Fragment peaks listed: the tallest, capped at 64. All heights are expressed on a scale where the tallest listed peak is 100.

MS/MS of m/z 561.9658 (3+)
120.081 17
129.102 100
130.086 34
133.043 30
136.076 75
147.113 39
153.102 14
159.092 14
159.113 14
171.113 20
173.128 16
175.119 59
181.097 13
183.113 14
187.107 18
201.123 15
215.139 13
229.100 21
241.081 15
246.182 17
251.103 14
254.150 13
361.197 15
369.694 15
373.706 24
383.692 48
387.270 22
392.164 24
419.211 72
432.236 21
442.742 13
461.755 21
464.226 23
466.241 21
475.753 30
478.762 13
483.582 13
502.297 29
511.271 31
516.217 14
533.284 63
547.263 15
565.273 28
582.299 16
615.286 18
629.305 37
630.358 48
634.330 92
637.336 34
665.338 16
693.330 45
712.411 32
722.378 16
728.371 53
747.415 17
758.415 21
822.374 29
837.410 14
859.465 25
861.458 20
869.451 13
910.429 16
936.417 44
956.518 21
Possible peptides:
- ISHGAYVPTQQDVLR, firm, 99%
Modifications: none; Elemental formula: C74H118N22O23; Theoretical neutral mass: 1682.8740 Da; Matched intensity: 27%; Bonds covered: 10 of 14; Protein: Adenylate cyclase-inhibiting G alpha protein (LOC127352976, A0A8C4EQ59); Residues: 162-176; Neutral mass: 1682.876 Da; Order taken from the database: I1-S2, H3-A5, V13-L14
Peak identities:
120.081 17 ?
129.102 100 ?
130.086 34 ?
133.043 30 ?
136.076 75 Imm-Y
147.113 39 ?
153.102 14 ?
159.092 14 ?
159.113 14 ?
171.113 20 ?
173.128 16 a2
175.119 59 y1
181.097 13 ?
183.113 14 b2-18
187.107 18 ?
201.123 15 b2
215.139 13 ?
229.100 21 ?
241.081 15 ?
246.182 17 ?
251.103 14 ?
254.150 13 ?
361.197 15 ?
369.694 15 ?
373.706 24 ?
383.692 48 ?
387.270 22 y3
392.164 24 ?
419.211 72 ?
432.236 21 ?
442.742 13 ?
461.755 21 ?
464.226 23 ?
466.241 21 b5
475.753 30 ?
478.762 13 y8^2
483.582 13 ?
502.297 29 y4
511.271 31 ?
516.217 14 ?
533.284 63 ?
547.263 15 ?
565.273 28 ?
582.299 16 ?
615.286 18 ?
629.305 37 b6
630.358 48 y5
634.330 92 ?
637.336 34 ?
665.338 16 y12-17^2
693.330 45 ?
712.411 32 ?
722.378 16 ?
728.371 53 b7
747.415 17 ?
758.415 21 y6
822.374 29 ?
837.410 14 ?
859.465 25 y7
861.458 20 ?
869.451 13 ?
910.429 16 ?
936.417 44 ?
956.518 21 y8

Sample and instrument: The sample was prepared from Dicentrarchus labrax. The sample: material: liver; time: 85 days of feeding. Cleaved with trypsin. Note that the instrument was Q Exactive.